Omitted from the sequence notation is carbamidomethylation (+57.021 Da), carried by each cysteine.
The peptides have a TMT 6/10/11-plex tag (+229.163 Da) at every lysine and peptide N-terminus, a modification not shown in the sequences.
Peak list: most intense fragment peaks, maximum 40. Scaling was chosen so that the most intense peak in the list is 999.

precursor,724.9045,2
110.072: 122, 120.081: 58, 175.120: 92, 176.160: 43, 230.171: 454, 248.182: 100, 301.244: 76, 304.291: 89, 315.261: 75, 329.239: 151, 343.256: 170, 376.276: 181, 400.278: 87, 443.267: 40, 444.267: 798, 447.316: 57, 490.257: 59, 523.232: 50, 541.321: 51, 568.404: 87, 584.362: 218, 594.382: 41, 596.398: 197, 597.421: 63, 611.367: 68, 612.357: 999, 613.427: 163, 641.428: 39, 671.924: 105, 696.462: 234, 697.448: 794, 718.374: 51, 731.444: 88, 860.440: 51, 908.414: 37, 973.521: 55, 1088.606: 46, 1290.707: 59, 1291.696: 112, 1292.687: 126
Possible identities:
* MEIDAALLTSR 0.85
Formula: C59[13C]4H110N15[15N]O20S
Theoretical neutral mass: 1447.7908 Da
Precursor mass error: +2.5 ppm
Matched intensity: 14%
Backbone bonds with an ion: 6 of 10
Taxon: Rattus norvegicus
Stretches of unproven order: I3-D4, L8-S10
Identified fragments: 175.120 (y1 +R), 731.444 (y7), 1088.606 (y10 +EID), 490.257 (b2 +ME), 718.374 (b4 +ID), 860.440 (b6 +AA), 973.521 (b7 +L), 230.171 (whole tag)

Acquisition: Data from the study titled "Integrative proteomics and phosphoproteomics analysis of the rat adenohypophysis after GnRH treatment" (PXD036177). The biological material was derived from Rattus norvegicus. Peptides were generated by digestion with trypsin. The instrument in this experiment was Q Exactive HF; ions were fragmented by HCD.